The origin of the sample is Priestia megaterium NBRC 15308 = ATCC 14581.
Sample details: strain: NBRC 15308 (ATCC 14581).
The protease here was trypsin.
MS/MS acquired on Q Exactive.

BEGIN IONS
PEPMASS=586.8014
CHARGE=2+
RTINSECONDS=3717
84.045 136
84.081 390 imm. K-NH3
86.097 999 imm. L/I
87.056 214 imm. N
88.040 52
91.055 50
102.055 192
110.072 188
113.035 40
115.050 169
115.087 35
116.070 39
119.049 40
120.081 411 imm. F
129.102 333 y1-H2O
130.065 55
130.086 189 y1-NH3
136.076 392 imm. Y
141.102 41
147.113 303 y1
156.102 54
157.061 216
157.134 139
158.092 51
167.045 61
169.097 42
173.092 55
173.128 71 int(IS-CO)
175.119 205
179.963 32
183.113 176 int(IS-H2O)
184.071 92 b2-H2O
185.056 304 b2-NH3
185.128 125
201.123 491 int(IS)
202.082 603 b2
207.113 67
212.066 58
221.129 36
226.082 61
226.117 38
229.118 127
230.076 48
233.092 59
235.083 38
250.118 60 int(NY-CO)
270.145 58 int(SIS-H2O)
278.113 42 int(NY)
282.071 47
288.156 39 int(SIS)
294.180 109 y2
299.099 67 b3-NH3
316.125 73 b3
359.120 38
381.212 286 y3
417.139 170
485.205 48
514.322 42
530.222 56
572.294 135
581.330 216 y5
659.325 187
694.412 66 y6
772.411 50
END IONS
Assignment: SNNYISISFK - near certain
Monoisotopic mass: 1171.5873 Da
Share of listed intensity explained: 64%
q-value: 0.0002
Protein: Flagellar protein FliL (BG04_1100, A0A0B6ANA1)
Protein positions: 62-71
Protein's organism: Priestia megaterium